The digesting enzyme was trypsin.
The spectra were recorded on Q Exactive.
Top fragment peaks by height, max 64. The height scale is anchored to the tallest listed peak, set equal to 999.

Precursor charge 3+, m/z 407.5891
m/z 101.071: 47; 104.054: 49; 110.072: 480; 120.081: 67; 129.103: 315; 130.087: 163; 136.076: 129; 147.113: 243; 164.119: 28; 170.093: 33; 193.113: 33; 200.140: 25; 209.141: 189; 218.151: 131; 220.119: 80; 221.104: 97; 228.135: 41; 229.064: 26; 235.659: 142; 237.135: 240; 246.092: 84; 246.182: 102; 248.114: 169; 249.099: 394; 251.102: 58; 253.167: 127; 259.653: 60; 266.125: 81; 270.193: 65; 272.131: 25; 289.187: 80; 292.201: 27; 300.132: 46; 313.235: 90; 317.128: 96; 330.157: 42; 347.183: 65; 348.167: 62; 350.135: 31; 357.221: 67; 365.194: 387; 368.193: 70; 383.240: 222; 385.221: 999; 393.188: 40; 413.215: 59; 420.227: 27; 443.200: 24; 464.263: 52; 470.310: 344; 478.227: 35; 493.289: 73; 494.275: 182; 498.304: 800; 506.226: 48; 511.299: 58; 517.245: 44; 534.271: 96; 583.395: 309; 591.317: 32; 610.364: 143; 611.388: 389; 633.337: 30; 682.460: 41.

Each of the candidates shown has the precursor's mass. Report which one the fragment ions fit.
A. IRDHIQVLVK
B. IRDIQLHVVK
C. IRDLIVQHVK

Candidate C: IRDLIVQHVK.

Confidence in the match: high, 99%
Annotation:
* 385.22 = b3
* 498.30 = b4
* 110.07 = imm. H
* 611.39 = b5
* 365.19 = int VQH
* 470.31 = a4
* 129.10 = y1-H2O
* 583.40 = a5
* 147.11 = y1
* 237.14 = int HV
* 383.24 = y3
* 209.14 = int HV-CO
* 494.28 = y4-NH3
* 130.09 = y1-NH3
* 610.36 = y5
* 253.17 = b2-NH3
* 246.18 = y2
* 266.13 = int QH
* 493.29 = y4-H2O
* 368.19 = b3-NH3
* 357.22 = a3
* 270.19 = b2
* 511.30 = y4
* 464.26 = int VQHV
* 101.07 = imm. Q
* 228.14 = int VQ
* 193.11 = b3 2+
* 200.14 = int VQ-CO
Likely co-fragmented peptide: IKDYAVNMAAK (3+), giving y2 218.15, y3 289.19, y4 420.23, y5 534.27, b5 591.32, y6 633.34